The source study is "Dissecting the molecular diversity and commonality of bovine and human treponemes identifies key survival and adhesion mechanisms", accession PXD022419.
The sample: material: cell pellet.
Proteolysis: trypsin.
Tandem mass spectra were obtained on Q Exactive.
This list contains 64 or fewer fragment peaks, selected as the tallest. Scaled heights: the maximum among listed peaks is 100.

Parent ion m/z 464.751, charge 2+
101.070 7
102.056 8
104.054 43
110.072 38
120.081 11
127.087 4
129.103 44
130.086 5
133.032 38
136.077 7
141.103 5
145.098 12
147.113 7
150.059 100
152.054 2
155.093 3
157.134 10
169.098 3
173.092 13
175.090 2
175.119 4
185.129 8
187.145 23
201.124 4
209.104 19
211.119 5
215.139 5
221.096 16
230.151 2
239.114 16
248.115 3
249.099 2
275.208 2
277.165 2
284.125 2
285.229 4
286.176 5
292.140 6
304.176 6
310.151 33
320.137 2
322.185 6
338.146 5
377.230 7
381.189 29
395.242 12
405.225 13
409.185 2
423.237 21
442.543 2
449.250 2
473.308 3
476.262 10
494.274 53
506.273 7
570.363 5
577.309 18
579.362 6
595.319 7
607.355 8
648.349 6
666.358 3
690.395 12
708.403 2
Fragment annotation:
150.059,y1
221.096,y2
506.273,y5
185.129,b2
286.176,b3
423.237,b4
494.274,b5
607.355,b6
304.176,b6++
708.403,b7
405.225,b4-H2O
476.262,b5-H2O
690.395,b7-H2O
157.134,a2
395.242,a4
579.362,a6
145.098,int AT-CO
173.092,int AT
187.145,int IT-CO
209.104,int HA
211.119,int TH-CO
215.139,int IT
239.114,int TH
292.140,int ATH-H2O
310.151,int ATH
322.185,int HAI
381.189,int ATHA
104.054,imm(M)
110.072,imm(H)
Assignment: IATHAITAM
How sure: confident
Monoisotopic mass: 927.4848 Da | Intensity explained: 70% | Cleavages seen: 7 of 8 | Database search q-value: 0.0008 | Protein: Threonine--tRNA ligase (thrS, A0A0B7GZ01) | Residues whose order the peaks leave open: I1-A2